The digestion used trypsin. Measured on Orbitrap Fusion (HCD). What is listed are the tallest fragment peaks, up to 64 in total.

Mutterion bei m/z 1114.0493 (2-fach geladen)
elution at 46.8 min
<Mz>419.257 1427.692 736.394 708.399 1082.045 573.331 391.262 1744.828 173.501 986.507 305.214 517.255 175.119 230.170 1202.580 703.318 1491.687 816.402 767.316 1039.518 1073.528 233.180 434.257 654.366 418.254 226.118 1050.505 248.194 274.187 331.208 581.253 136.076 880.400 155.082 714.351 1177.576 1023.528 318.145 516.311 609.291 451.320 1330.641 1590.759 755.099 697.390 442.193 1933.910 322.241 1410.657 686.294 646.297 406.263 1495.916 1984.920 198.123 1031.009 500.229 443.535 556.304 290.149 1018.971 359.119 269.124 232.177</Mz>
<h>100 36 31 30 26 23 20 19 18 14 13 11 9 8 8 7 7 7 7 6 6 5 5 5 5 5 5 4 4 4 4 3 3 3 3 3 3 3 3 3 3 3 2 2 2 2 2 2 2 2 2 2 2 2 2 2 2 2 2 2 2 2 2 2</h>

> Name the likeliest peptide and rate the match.
[TMTpro]-NPGYPQSEGLLGEC[Carbamidomethyl]M[Oxidation]VR
Conf.: fairly confident

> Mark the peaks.
y1 (175.119), y2 (274.187), y4 (581.253), y6 (767.316), y7 (880.400), y9 (1050.505), y13 (1491.687), b1 (419.257), b2 (516.311), b3 (573.331), b4 (736.394), b8 (1177.576), y4-CH4SO (517.255), y5-CH4SO (646.297), y6-CH4SO (703.318), y7-CH4SO (816.402), y9-CH4SO (986.507), y11-CH4SO (1202.580), y12-CH4SO (1330.641), y13-CH4SO (1427.692), y14-CH4SO (1590.759), y16-CH4SO (1744.828), b3-NH3 (556.304), a1 (391.262), a4 (708.399), p-CH4SO²⁺ (1082.045), internal PG (155.082), internal PQ-CO (198.123), internal PQ (226.118), internal PGY (318.145), internal PQSE (442.193), Y immonium (136.076), tag ion (305.214)